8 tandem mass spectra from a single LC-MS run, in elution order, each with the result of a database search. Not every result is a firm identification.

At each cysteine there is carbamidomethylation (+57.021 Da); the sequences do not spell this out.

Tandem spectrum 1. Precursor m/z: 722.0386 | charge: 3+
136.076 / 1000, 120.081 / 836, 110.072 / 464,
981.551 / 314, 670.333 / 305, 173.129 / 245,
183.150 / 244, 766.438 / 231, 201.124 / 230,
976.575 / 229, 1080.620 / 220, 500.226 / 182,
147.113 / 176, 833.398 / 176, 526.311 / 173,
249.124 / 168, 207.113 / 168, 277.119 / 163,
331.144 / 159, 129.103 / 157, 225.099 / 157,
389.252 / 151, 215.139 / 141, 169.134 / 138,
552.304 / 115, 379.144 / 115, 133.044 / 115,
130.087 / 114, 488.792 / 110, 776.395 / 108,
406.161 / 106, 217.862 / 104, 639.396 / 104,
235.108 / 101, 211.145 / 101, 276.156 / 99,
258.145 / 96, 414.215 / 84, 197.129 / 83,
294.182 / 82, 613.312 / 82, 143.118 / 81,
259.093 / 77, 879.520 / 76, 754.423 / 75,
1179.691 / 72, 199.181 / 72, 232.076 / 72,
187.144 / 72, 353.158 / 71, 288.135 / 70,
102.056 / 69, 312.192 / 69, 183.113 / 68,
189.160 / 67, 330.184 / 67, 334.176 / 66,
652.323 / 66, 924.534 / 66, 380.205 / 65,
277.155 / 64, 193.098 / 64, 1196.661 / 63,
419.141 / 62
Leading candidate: ISFEEFCAVVGGLDIHK[GG]K at M+1
Posterior probability: 99%
Bond coverage: 10 of 17; Observed mass: 2163.094 Da (M+1 peak)
Labelled peaks:
136.076 / 1000 unassigned, 120.081 / 836 imm(F), 110.072 / 464 imm(H),
981.551 / 314 y8, 670.333 / 305 unassigned, 173.129 / 245 a2,
183.150 / 244 unassigned, 766.438 / 231 unassigned, 201.124 / 230 b2,
976.575 / 229 unassigned, 1080.620 / 220 y9, 500.226 / 182 unassigned,
147.113 / 176 y1, 833.398 / 176 unassigned, 526.311 / 173 y3,
249.124 / 168 unassigned, 207.113 / 168 unassigned, 277.119 / 163 unassigned,
331.144 / 159 internal CAV, 129.103 / 157 y1-H2O, 225.099 / 157 unassigned,
389.252 / 151 y2, 215.139 / 141 unassigned, 169.134 / 138 unassigned,
552.304 / 115 unassigned, 379.144 / 115 internal FCA, 133.044 / 115 imm(C(cam)),
130.087 / 114 y1-NH3, 488.792 / 110 unassigned, 776.395 / 108 unassigned,
406.161 / 106 internal FEE, 217.862 / 104 unassigned, 639.396 / 104 y4,
235.108 / 101 unassigned, 211.145 / 101 unassigned, 276.156 / 99 unassigned,
258.145 / 96 unassigned, 414.215 / 84 unassigned, 197.129 / 83 unassigned,
294.182 / 82 unassigned, 613.312 / 82 unassigned, 143.118 / 81 unassigned,
259.093 / 77 unassigned, 879.520 / 76 unassigned, 754.423 / 75 y5,
1179.691 / 72 y10, 199.181 / 72 unassigned, 232.076 / 72 unassigned,
187.144 / 72 unassigned, 353.158 / 71 unassigned, 288.135 / 70 unassigned,
102.056 / 69 imm(E), 312.192 / 69 unassigned, 183.113 / 68 b2-H2O,
189.160 / 67 unassigned, 330.184 / 67 b3-H2O, 334.176 / 66 unassigned,
652.323 / 66 unassigned, 924.534 / 66 y7, 380.205 / 65 unassigned,
277.155 / 64 unassigned, 193.098 / 64 unassigned, 1196.661 / 63 unassigned,
419.141 / 62 unassigned

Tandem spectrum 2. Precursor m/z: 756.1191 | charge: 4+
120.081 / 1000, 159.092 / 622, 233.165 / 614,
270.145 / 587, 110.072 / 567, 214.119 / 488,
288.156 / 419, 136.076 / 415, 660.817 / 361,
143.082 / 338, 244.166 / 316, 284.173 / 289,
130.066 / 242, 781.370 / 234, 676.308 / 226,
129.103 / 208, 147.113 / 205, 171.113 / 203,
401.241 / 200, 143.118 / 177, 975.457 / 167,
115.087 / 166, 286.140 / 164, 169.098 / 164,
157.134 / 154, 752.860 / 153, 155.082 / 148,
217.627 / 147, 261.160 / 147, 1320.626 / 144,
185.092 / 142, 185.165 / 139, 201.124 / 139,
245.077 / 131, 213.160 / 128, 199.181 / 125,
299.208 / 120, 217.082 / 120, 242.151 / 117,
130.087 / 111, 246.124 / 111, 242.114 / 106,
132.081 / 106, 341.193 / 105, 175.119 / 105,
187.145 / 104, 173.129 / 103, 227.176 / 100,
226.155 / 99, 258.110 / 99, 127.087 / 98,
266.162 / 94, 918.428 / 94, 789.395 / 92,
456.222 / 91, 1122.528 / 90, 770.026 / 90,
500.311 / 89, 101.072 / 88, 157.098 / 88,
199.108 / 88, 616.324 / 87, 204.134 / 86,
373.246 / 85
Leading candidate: SSIIVAADESTISWGPSPTFGELGYGDHK
Posterior probability: 99%
Bond coverage: 14 of 28; Observed mass: 3020.447 Da
Labelled peaks:
120.081 / 1000 imm(F), 159.092 / 622 imm(W), 233.165 / 614 unassigned,
270.145 / 587 b3-H2O, 110.072 / 567 imm(H), 214.119 / 488 unassigned,
288.156 / 419 b3, 136.076 / 415 imm(Y), 660.817 / 361 y12²⁺,
143.082 / 338 internal AA, 244.166 / 316 unassigned, 284.173 / 289 y2,
130.066 / 242 unassigned, 781.370 / 234 y15²⁺, 676.308 / 226 y6,
129.103 / 208 y1-H2O, 147.113 / 205 y1, 171.113 / 203 internal VA,
401.241 / 200 b4, 143.118 / 177 internal VA-CO, 975.457 / 167 y9,
115.087 / 166 internal AA-CO, 286.140 / 164 internal SPT, 169.098 / 164 unassigned,
157.134 / 154 unassigned, 752.860 / 153 y14²⁺, 155.082 / 148 internal GP,
217.627 / 147 unassigned, 261.160 / 147 unassigned, 1320.626 / 144 y12,
185.092 / 142 internal PS, 185.165 / 139 internal IV-CO, 201.124 / 139 internal SI,
245.077 / 131 internal DE, 213.160 / 128 internal IV, 199.181 / 125 internal II-CO,
299.208 / 120 unassigned, 217.082 / 120 internal ES, 242.151 / 117 internal VAA,
130.087 / 111 y1-NH3, 246.124 / 111 unassigned, 242.114 / 106 internal GPS,
132.081 / 106 unassigned, 341.193 / 105 unassigned, 175.119 / 105 unassigned,
187.145 / 104 unassigned, 173.129 / 103 internal SI-CO, 227.176 / 100 internal II,
226.155 / 99 unassigned, 258.110 / 99 internal AAD, 127.087 / 98 internal GP-CO,
266.162 / 94 y2-H2O, 918.428 / 94 y8, 789.395 / 92 y7,
456.222 / 91 y4, 1122.528 / 90 y10, 770.026 / 90 unassigned,
500.311 / 89 b5, 101.072 / 88 unassigned, 157.098 / 88 internal PS-CO,
199.108 / 88 internal PT, 616.324 / 87 unassigned, 204.134 / 86 unassigned,
373.246 / 85 a4

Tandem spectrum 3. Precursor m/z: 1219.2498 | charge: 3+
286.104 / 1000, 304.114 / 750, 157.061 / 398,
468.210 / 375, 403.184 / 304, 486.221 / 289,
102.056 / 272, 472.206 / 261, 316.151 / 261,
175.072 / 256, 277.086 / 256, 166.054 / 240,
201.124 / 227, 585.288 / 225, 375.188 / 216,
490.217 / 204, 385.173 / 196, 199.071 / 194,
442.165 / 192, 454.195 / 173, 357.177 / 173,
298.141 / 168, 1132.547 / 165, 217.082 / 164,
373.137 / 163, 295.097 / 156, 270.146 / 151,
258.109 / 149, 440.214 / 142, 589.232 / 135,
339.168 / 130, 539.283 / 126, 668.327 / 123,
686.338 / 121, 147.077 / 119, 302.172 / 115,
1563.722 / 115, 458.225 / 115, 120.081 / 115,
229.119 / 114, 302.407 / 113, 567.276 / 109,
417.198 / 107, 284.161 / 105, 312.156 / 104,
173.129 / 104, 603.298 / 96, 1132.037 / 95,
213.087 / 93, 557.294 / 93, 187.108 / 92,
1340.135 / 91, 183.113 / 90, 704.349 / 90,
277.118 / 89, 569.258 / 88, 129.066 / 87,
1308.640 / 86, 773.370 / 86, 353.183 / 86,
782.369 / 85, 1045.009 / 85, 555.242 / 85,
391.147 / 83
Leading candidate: SSEVSLTSSVTSLDSSPVDLTPRPGSHTIEFFEM[Oxidation]
Posterior probability: 90%
Bond coverage: 14 of 33; Observed mass: 3654.728 Da
Labelled peaks:
286.104 / 1000 b3-H2O, 304.114 / 750 b3, 157.061 / 398 b2-H2O,
468.210 / 375 unassigned, 403.184 / 304 b4, 486.221 / 289 unassigned,
102.056 / 272 imm(E), 472.206 / 261 b5-H2O, 316.151 / 261 internal SEV,
175.072 / 256 b2, 277.086 / 256 y2-H2O, 166.054 / 240 y1,
201.124 / 227 internal SL, 585.288 / 225 b6-H2O, 375.188 / 216 a4,
490.217 / 204 b5, 385.173 / 196 b4-H2O, 199.071 / 194 internal SE-H2O,
442.165 / 192 y3, 454.195 / 173 unassigned, 357.177 / 173 unassigned,
298.141 / 168 internal SEV-H2O, 1132.547 / 165 y20²⁺ isotope, 217.082 / 164 internal SE,
373.137 / 163 unassigned, 295.097 / 156 y2, 270.146 / 151 unassigned,
258.109 / 149 unassigned, 440.214 / 142 unassigned, 589.232 / 135 y4,
339.168 / 130 unassigned, 539.283 / 126 unassigned, 668.327 / 123 unassigned,
686.338 / 121 b7-H2O, 147.077 / 119 a2, 302.172 / 115 internal SLT,
1563.722 / 115 y13, 458.225 / 115 unassigned, 120.081 / 115 imm(F),
229.119 / 114 internal EV, 302.407 / 113 unassigned, 567.276 / 109 unassigned,
417.198 / 107 internal TSLD, 284.161 / 105 internal SPV, 312.156 / 104 internal PVD,
173.129 / 104 internal SL-CO, 603.298 / 96 b6, 1132.037 / 95 y20²⁺,
213.087 / 93 unassigned, 557.294 / 93 unassigned, 187.108 / 92 internal VS,
1340.135 / 91 y24²⁺, 183.113 / 90 internal SL-H2O, 704.349 / 90 b7,
277.118 / 89 internal EF, 569.258 / 88 unassigned, 129.066 / 87 unassigned,
1308.640 / 86 unassigned, 773.370 / 86 b8-H2O, 353.183 / 86 unassigned,
782.369 / 85 y13²⁺, 1045.009 / 85 y18²⁺, 555.242 / 85 unassigned,
391.147 / 83 unassigned

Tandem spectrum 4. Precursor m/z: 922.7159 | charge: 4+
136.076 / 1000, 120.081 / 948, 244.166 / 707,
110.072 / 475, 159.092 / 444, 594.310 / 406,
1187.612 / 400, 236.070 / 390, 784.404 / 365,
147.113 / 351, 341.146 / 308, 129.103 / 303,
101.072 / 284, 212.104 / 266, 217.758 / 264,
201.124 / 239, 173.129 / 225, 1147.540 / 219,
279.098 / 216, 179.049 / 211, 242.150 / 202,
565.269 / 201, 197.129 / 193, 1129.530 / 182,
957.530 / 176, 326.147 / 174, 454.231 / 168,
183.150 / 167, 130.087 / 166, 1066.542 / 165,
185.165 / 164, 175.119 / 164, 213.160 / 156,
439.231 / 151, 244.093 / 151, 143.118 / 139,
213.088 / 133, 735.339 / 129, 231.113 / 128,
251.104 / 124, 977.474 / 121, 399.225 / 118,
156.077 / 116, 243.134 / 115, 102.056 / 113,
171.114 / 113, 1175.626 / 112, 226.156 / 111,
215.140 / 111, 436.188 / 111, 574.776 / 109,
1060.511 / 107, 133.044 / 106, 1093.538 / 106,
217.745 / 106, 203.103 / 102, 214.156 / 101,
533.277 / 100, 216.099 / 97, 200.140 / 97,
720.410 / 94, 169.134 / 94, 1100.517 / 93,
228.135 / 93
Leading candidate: ISSLM[Oxidation]HVPPSLFTEPNEISQYLPIK[GG]EAVCEK at M+1
Posterior probability: 75%
Close rivals: ISSLM[Oxidation]HVPPSLFTEPN[Deamidated]EISQYLPIK[GG]EAVCEK (10%); another sequence or form (15%)
Observed mass: 3686.834 Da (M+1 peak)
Labelled peaks, taking the likeliest candidate:
136.076 / 1000 imm(Y), 120.081 / 948 imm(F), 244.166 / 707 unassigned,
110.072 / 475 imm(H), 159.092 / 444 unassigned, 594.310 / 406 y9²⁺,
1187.612 / 400 y9, 236.070 / 390 unassigned, 784.404 / 365 b7,
147.113 / 351 y1, 341.146 / 308 internal EPN, 129.103 / 303 y1-H2O,
101.072 / 284 imm(Q), 212.104 / 266 unassigned, 217.758 / 264 unassigned,
201.124 / 239 b2, 173.129 / 225 a2, 1147.540 / 219 unassigned,
279.098 / 216 unassigned, 179.049 / 211 unassigned, 242.150 / 202 unassigned,
565.269 / 201 unassigned, 197.129 / 193 unassigned, 1129.530 / 182 unassigned,
957.530 / 176 unassigned, 326.147 / 174 unassigned, 454.231 / 168 internal PNEI,
183.150 / 167 unassigned, 130.087 / 166 y1-NH3, 1066.542 / 165 y17²⁺,
185.165 / 164 unassigned, 175.119 / 164 unassigned, 213.160 / 156 unassigned,
439.231 / 151 unassigned, 244.093 / 151 unassigned, 143.118 / 139 unassigned,
213.088 / 133 unassigned, 735.339 / 129 y6, 231.113 / 128 unassigned,
251.104 / 124 unassigned, 977.474 / 121 y7, 399.225 / 118 unassigned,
156.077 / 116 unassigned, 243.134 / 115 unassigned, 102.056 / 113 imm(E),
171.114 / 113 unassigned, 1175.626 / 112 unassigned, 226.156 / 111 unassigned,
215.140 / 111 unassigned, 436.188 / 111 y3, 574.776 / 109 unassigned,
1060.511 / 107 unassigned, 133.044 / 106 imm(C(cam)), 1093.538 / 106 unassigned,
217.745 / 106 unassigned, 203.103 / 102 unassigned, 214.156 / 101 unassigned,
533.277 / 100 b10²⁺, 216.099 / 97 unassigned, 200.140 / 97 unassigned,
720.410 / 94 b7-CH4SO, 169.134 / 94 unassigned, 1100.517 / 93 unassigned,
228.135 / 93 unassigned

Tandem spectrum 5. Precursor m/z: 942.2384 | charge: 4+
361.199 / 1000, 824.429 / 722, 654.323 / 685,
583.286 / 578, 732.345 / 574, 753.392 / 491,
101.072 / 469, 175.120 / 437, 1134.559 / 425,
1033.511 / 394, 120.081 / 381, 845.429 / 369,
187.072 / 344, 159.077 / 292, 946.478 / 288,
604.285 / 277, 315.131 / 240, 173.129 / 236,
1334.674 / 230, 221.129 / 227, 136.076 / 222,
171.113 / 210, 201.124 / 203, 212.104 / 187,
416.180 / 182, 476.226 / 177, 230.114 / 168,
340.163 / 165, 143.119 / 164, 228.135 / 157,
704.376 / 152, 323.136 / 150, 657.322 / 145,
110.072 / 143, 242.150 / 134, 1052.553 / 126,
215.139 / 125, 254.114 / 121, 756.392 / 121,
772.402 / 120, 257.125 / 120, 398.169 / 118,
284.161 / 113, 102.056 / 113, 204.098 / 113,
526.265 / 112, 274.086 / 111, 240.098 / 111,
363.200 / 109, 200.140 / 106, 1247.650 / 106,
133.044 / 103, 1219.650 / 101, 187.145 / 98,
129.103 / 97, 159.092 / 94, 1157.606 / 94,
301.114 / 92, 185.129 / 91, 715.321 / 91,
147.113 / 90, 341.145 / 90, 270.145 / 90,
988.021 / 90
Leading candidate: DAQTQLVGLHAK[GG]QEELVQQTVSLTSTLQQDWR at M+1
Posterior probability: 95%
Bond coverage: 17 of 31; Observed mass: 3764.924 Da (M+1 peak)
Labelled peaks:
361.199 / 1000 y2, 824.429 / 722 unassigned, 654.323 / 685 unassigned,
583.286 / 578 unassigned, 732.345 / 574 y5, 753.392 / 491 unassigned,
101.072 / 469 imm(Q), 175.120 / 437 y1, 1134.559 / 425 y9,
1033.511 / 394 y8, 120.081 / 381 unassigned, 845.429 / 369 y6,
187.072 / 344 b2, 159.077 / 292 a2, 946.478 / 288 y7,
604.285 / 277 y4, 315.131 / 240 b3, 173.129 / 236 internal TV-CO,
1334.674 / 230 y11, 221.129 / 227 unassigned, 136.076 / 222 unassigned,
171.113 / 210 internal GL, 201.124 / 203 internal TV, 212.104 / 187 internal QT-H2O,
416.180 / 182 b4, 476.226 / 177 y3, 230.114 / 168 internal QT,
340.163 / 165 unassigned, 143.119 / 164 internal GL-CO, 228.135 / 157 internal VQ,
704.376 / 152 unassigned, 323.136 / 150 unassigned, 657.322 / 145 b6,
110.072 / 143 imm(H), 242.150 / 134 internal QL, 1052.553 / 126 unassigned,
215.139 / 125 internal LT, 254.114 / 121 unassigned, 756.392 / 121 b7,
772.402 / 120 unassigned, 257.125 / 120 internal QQ, 398.169 / 118 b4-H2O,
284.161 / 113 unassigned, 102.056 / 113 imm(E), 204.098 / 113 unassigned,
526.265 / 112 unassigned, 274.086 / 111 unassigned, 240.098 / 111 unassigned,
363.200 / 109 unassigned, 200.140 / 106 internal VQ-CO, 1247.650 / 106 y10,
133.044 / 103 unassigned, 1219.650 / 101 unassigned, 187.145 / 98 internal LT-CO,
129.103 / 97 unassigned, 159.092 / 94 imm(W), 1157.606 / 94 b20-H2O²⁺,
301.114 / 92 unassigned, 185.129 / 91 unassigned, 715.321 / 91 y5-NH3,
147.113 / 90 unassigned, 341.145 / 90 unassigned, 270.145 / 90 unassigned,
988.021 / 90 b17²⁺

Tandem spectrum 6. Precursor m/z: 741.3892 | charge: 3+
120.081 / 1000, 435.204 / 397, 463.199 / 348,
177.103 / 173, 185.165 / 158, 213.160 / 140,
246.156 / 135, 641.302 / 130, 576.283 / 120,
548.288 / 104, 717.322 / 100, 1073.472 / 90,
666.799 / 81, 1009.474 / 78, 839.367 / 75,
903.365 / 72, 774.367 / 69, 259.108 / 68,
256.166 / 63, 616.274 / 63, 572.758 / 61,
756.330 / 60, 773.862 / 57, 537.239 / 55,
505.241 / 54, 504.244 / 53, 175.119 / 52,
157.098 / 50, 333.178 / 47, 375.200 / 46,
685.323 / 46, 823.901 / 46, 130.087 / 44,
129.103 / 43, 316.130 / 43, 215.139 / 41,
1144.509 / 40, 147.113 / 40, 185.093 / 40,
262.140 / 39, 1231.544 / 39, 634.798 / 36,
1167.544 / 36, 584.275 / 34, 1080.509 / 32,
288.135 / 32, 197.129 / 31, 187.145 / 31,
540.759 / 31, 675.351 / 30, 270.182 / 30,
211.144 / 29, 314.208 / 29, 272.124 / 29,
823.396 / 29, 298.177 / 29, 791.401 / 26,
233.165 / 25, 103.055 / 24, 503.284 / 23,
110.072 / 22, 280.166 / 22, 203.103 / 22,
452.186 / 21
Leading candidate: VGVLLNCDHGFVIFFAVADK at M+1
Posterior probability: 60%
Close rivals: another sequence or form (40%)
Observed mass: 2221.146 Da (M+1 peak)
Labelled peaks:
120.081 / 1000 imm(F), 435.204 / 397 unassigned, 463.199 / 348 unassigned,
177.103 / 173 unassigned, 185.165 / 158 unassigned, 213.160 / 140 unassigned,
246.156 / 135 unassigned, 641.302 / 130 unassigned, 576.283 / 120 unassigned,
548.288 / 104 unassigned, 717.322 / 100 unassigned, 1073.472 / 90 unassigned,
666.799 / 81 unassigned, 1009.474 / 78 unassigned, 839.367 / 75 unassigned,
903.365 / 72 unassigned, 774.367 / 69 unassigned, 259.108 / 68 unassigned,
256.166 / 63 b3, 616.274 / 63 unassigned, 572.758 / 61 unassigned,
756.330 / 60 unassigned, 773.862 / 57 unassigned, 537.239 / 55 unassigned,
505.241 / 54 unassigned, 504.244 / 53 unassigned, 175.119 / 52 unassigned,
157.098 / 50 b2, 333.178 / 47 y3, 375.200 / 46 unassigned,
685.323 / 46 unassigned, 823.901 / 46 unassigned, 130.087 / 44 y1-NH3,
129.103 / 43 a2, 316.130 / 43 unassigned, 215.139 / 41 unassigned,
1144.509 / 40 unassigned, 147.113 / 40 y1, 185.093 / 40 unassigned,
262.140 / 39 y2, 1231.544 / 39 unassigned, 634.798 / 36 unassigned,
1167.544 / 36 unassigned, 584.275 / 34 unassigned, 1080.509 / 32 unassigned,
288.135 / 32 unassigned, 197.129 / 31 unassigned, 187.145 / 31 unassigned,
540.759 / 31 unassigned, 675.351 / 30 unassigned, 270.182 / 30 internal GVL,
211.144 / 29 unassigned, 314.208 / 29 unassigned, 272.124 / 29 unassigned,
823.396 / 29 unassigned, 298.177 / 29 unassigned, 791.401 / 26 unassigned,
233.165 / 25 unassigned, 103.055 / 24 unassigned, 503.284 / 23 y5,
110.072 / 22 imm(H), 280.166 / 22 unassigned, 203.103 / 22 unassigned,
452.186 / 21 unassigned

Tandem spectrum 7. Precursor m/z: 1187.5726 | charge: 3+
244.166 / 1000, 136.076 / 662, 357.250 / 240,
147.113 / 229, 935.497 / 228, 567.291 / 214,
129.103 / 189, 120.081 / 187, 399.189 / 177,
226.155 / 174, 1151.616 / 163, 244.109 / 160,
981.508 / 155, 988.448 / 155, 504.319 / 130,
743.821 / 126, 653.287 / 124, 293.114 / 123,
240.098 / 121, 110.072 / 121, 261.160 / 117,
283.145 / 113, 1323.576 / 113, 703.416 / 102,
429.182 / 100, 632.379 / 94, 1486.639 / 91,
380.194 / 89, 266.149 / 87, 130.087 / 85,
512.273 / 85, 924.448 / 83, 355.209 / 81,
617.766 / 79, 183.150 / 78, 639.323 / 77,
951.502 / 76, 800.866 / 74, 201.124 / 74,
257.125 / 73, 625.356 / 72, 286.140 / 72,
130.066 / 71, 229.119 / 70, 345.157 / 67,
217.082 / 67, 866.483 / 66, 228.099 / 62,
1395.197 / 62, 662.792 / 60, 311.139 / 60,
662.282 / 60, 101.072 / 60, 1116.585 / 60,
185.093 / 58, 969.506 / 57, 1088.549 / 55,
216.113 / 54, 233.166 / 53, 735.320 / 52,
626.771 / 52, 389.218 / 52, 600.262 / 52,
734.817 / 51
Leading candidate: ELHPDEIDTDSAYILFYEQQGIDYAQFLPK at M+2
Posterior probability: 80%
Close rivals: another sequence or form (20%)
Observed mass: 3559.696 Da (M+2 peak)
Labelled peaks:
244.166 / 1000 y2, 136.076 / 662 imm(Y), 357.250 / 240 y3,
147.113 / 229 y1, 935.497 / 228 unassigned, 567.291 / 214 unassigned,
129.103 / 189 y1-H2O, 120.081 / 187 imm(F), 399.189 / 177 unassigned,
226.155 / 174 y2-H2O, 1151.616 / 163 y10, 244.109 / 160 unassigned,
981.508 / 155 y8, 988.448 / 155 unassigned, 504.319 / 130 y4,
743.821 / 126 b13²⁺, 653.287 / 124 b12-H2O²⁺, 293.114 / 123 internal YE,
240.098 / 121 unassigned, 110.072 / 121 imm(H), 261.160 / 117 internal LF,
283.145 / 113 internal FY-CO, 1323.576 / 113 b12, 703.416 / 102 y6,
429.182 / 100 unassigned, 632.379 / 94 y5, 1486.639 / 91 b13,
380.194 / 89 b3, 266.149 / 87 unassigned, 130.087 / 85 y1-NH3,
512.273 / 85 unassigned, 924.448 / 83 unassigned, 355.209 / 81 unassigned,
617.766 / 79 b11-H2O²⁺, 183.150 / 78 unassigned, 639.323 / 77 unassigned,
951.502 / 76 unassigned, 800.866 / 74 unassigned, 201.124 / 74 internal ID-CO,
257.125 / 73 internal QQ, 625.356 / 72 unassigned, 286.140 / 72 internal GID,
130.066 / 71 unassigned, 229.119 / 70 internal ID, 345.157 / 67 unassigned,
217.082 / 67 internal DT, 866.483 / 66 y7, 228.099 / 62 unassigned,
1395.197 / 62 unassigned, 662.792 / 60 unassigned, 311.139 / 60 internal FY,
662.282 / 60 unassigned, 101.072 / 60 imm(Q), 1116.585 / 60 unassigned,
185.093 / 58 unassigned, 969.506 / 57 unassigned, 1088.549 / 55 unassigned,
216.113 / 54 unassigned, 233.166 / 53 internal LF-CO, 735.320 / 52 b13-H2O²⁺ isotope,
626.771 / 52 b11²⁺, 389.218 / 52 internal QFL, 600.262 / 52 unassigned,
734.817 / 51 b13-H2O²⁺

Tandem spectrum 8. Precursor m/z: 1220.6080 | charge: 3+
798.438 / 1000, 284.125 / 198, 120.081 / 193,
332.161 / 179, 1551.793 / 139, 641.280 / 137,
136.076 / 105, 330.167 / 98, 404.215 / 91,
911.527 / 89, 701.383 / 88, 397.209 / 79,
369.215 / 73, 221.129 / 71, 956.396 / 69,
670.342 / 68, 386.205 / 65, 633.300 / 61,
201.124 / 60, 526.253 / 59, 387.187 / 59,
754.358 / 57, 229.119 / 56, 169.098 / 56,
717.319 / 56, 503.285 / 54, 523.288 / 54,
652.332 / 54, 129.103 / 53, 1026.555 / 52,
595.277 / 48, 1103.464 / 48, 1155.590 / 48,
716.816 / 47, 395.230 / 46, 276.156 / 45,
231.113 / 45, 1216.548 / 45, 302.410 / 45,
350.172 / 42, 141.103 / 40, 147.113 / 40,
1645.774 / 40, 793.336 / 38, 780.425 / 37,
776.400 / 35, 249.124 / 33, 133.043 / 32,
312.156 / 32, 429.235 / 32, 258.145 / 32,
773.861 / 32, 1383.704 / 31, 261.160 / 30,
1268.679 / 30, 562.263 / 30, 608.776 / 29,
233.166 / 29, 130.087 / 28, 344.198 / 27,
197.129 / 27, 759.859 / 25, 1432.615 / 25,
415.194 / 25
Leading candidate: K[GG]GDFACYFLTDLVTFTLPADIEDLPPTVQEK at M+2
Posterior probability: 99%
Bond coverage: 20 of 30; Observed mass: 3658.802 Da (M+2 peak)
Labelled peaks:
798.438 / 1000 y7, 284.125 / 198 internal PAD, 120.081 / 193 imm(F),
332.161 / 179 internal TFT-H2O, 1551.793 / 139 y14, 641.280 / 137 internal PADIED,
136.076 / 105 imm(Y), 330.167 / 98 internal LTD, 404.215 / 91 y3,
911.527 / 89 y8, 701.383 / 88 y6, 397.209 / 79 internal LPAD,
369.215 / 73 unassigned, 221.129 / 71 internal TF-CO, 956.396 / 69 b7,
670.342 / 68 unassigned, 386.205 / 65 y3-H2O, 633.300 / 61 b5,
201.124 / 60 internal VT, 526.253 / 59 internal PADIE, 387.187 / 59 y3-NH3,
754.358 / 57 unassigned, 229.119 / 56 internal DL, 169.098 / 56 internal PA,
717.319 / 56 b11²⁺ isotope, 503.285 / 54 y4, 523.288 / 54 internal PPTVQ,
652.332 / 54 internal PPTVQE, 129.103 / 53 y1-H2O, 1026.555 / 52 y9,
595.277 / 48 unassigned, 1103.464 / 48 b8, 1155.590 / 48 y10,
716.816 / 47 b11²⁺, 395.230 / 46 internal PPTV, 276.156 / 45 y2,
231.113 / 45 internal TF-H2O, 1216.548 / 45 b9, 302.410 / 45 unassigned,
350.172 / 42 internal TFT, 141.103 / 40 internal PA-CO, 147.113 / 40 y1,
1645.774 / 40 unassigned, 793.336 / 38 b6, 780.425 / 37 y7-H2O,
776.400 / 35 y14²⁺, 249.124 / 33 internal TF, 133.043 / 32 imm(C(cam)),
312.156 / 32 internal LTD-H2O, 429.235 / 32 internal TDLV, 258.145 / 32 y2-H2O,
773.861 / 32 unassigned, 1383.704 / 31 y12, 261.160 / 30 internal FL,
1268.679 / 30 y11, 562.263 / 30 b4, 608.776 / 29 b9²⁺,
233.166 / 29 internal FL-CO, 130.087 / 28 y1-NH3, 344.198 / 27 unassigned,
197.129 / 27 unassigned, 759.859 / 25 unassigned, 1432.615 / 25 b11,
415.194 / 25 b3

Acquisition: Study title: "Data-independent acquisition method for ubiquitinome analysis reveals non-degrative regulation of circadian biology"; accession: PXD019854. The sample analysed here came from Homo sapiens. Conditions of this sample: strain: U2OS; material: cells; treatment: MG132 (proteasome inhibitor); dose: 10 µM; time: 4 h; medium: DMEM with 10% fetal bovine serum; extract: diGly (K-ε-GG) antibody enrichment; fraction: pool P1. Digest: trypsin. Spectra were acquired by HCD fragmentation; the instrument was Q Exactive.